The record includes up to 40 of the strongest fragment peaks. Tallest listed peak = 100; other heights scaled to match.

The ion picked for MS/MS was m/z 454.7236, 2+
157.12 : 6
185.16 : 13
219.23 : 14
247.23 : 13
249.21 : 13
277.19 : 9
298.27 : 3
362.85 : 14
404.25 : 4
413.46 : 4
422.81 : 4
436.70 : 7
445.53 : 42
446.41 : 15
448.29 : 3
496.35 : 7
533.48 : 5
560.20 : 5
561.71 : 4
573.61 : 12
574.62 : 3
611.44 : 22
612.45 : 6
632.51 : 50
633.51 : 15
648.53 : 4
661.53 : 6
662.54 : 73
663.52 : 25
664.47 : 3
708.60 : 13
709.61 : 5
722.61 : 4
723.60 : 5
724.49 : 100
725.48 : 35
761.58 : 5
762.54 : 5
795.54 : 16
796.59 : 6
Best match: LALDM[Oxidation]SDK
Estimated probability: 99%
Alternative assignments: none
Modifications: oxidation on M5
Calculated monoisotopic mass: 907.4321 Da
Bonds covered: 5 of 7
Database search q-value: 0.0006
Measured neutral mass: 907.433 Da
Order taken from the database: M5-D7
Matched peaks:
b2: 185.16
b3: 298.27
y6++: 362.85
b4: 413.46
p-H2O++: 445.53
y4: 496.35
y5: 611.44
y5 13C: 612.45
y6: 724.49
y6 13C: 725.48
b7: 762.54
y7: 795.54
y7 13C: 796.59

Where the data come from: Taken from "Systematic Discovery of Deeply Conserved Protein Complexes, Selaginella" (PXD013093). Source organism: Selaginella moellendorffii. Experimental condition: run type: fraction series; material: green tissue; extract: native protein extract, size exclusion chromatography; fraction: SEC fraction 23. The protease used was trypsin. MS instrument: Orbitrap Fusion Lumos. The fragment scans are low resolution (about ±0.5 m/z).